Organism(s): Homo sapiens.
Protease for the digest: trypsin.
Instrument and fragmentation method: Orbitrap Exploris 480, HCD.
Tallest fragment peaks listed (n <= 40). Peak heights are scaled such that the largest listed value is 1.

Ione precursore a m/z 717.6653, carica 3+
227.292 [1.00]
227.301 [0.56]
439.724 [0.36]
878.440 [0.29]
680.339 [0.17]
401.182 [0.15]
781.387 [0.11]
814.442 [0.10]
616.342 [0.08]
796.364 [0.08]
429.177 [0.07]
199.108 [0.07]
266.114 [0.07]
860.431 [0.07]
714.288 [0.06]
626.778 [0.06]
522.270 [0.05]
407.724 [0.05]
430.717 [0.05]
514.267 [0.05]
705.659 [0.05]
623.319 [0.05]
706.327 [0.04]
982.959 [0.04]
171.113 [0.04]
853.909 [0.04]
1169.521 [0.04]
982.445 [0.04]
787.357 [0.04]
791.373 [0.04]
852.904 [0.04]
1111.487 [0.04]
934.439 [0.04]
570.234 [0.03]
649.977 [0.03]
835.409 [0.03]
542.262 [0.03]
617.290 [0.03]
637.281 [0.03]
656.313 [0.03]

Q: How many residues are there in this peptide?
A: Residue count: 20.

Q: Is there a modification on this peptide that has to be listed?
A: Yes, record oxidation on M9 and oxidation on M19.

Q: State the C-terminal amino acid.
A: The residue is arginine (R).

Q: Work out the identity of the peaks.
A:
522.27,y4
623.32,y5
680.34,y6
781.39,y7
878.44,y8
439.72,y8 2+
796.36,y15 2+
852.90,y16 2+
934.44,y17 2+
982.96,y18 2+
617.29,b6
637.28,b12 2+
616.34,y6-CH4SO
814.44,y8-CH4SO
860.43,y8-H2O
407.72,y8-CH4SO 2+
430.72,y8-H2O 2+
787.36,y15-H2O 2+
266.11,b3-H2O
429.18,b4-H2O
542.26,b5-H2O
835.41,b8-H2O
982.45,b9-H2O
1111.49,b10-H2O
171.11,int. IG
199.11,int. PT

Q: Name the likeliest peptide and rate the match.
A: EGPYIGHVM[Oxidation]EGSPTGTTVM[Oxidation]R (confidence 99%)

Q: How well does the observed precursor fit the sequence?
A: Theoretical m/z 717.6664; mass error -1.5 ppm.

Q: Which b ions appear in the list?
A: b6 and b12.

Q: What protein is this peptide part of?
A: Cadherin-13 (CDH13, P55290), residues 247 to 266.

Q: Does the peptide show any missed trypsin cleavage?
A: Count: 0.